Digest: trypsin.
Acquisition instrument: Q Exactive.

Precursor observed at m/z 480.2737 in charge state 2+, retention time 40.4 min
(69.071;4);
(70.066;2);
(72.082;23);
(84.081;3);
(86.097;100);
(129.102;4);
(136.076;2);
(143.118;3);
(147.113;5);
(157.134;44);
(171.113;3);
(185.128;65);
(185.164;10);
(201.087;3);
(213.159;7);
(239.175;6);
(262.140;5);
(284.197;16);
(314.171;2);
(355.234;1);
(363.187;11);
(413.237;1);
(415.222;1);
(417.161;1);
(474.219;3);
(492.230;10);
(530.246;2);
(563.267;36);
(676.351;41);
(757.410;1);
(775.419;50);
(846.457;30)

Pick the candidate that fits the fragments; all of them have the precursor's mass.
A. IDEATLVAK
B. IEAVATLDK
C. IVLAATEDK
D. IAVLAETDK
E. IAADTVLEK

D, which is IAVLAETDK.

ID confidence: 0.99
Annotation: 72.082 (immonium V), 84.081 (immonium K-NH3), 86.097 (immonium L/I), 129.102 (y1-H2O), 143.118 (int(AV-CO)), 147.113 (y1), 157.134 (a2), 171.113 (int(AV)), 185.128 (b2), 185.164 (int(VL-CO)), 201.087 (int(AE)), 213.159 (int(VL)), 262.140 (y2), 284.197 (b3), 314.171 (int(LAE)), 355.234 (int(AVLA)), 363.187 (y3), 413.237 (int(VLAE)), 415.222 (y8-NH3^2), 417.161 (int(AETD)), 474.219 (y4-H2O), 492.230 (y4), 563.267 (y5), 676.351 (y6), 757.410 (y7-H2O), 775.419 (y7), 846.457 (y8)